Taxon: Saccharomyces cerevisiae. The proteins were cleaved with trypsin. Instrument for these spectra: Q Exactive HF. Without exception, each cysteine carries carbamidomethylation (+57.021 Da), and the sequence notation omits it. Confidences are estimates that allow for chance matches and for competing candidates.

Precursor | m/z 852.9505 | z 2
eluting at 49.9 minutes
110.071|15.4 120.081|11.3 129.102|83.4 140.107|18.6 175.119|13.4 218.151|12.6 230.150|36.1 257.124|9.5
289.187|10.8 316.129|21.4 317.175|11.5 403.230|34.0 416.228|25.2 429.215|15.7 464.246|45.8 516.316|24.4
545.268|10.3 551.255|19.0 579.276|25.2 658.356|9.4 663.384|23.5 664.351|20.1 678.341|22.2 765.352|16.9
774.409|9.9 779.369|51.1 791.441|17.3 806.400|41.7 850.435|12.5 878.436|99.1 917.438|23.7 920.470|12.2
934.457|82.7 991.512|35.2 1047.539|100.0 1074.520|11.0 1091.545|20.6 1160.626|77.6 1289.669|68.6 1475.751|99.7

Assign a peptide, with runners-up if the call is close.
TKWELLQQVDTSTR (0.99)

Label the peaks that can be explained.
175.119 is y1 | 230.150 is b2 | 257.124 is int. QQ | 316.129 is int. WE | 416.228 is b3 | 429.215 is int. WEL | 464.246 is y4 | 545.268 is b4 | 579.276 is y5 | 658.356 is b5 | 678.341 is y6 | 806.400 is y7 | 917.438 is y8-NH3 | 934.457 is y8 | 1047.539 is y9 | 1160.626 is y10 | 1289.669 is y11 | 1475.751 is y12

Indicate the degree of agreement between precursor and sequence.
Error +1.3 ppm vs. calculated m/z 852.9494.

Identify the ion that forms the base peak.
The annotation at m/z 1047.539 is y9, which stands for the last 9 residues (LQQVDTSTR), charge 1+.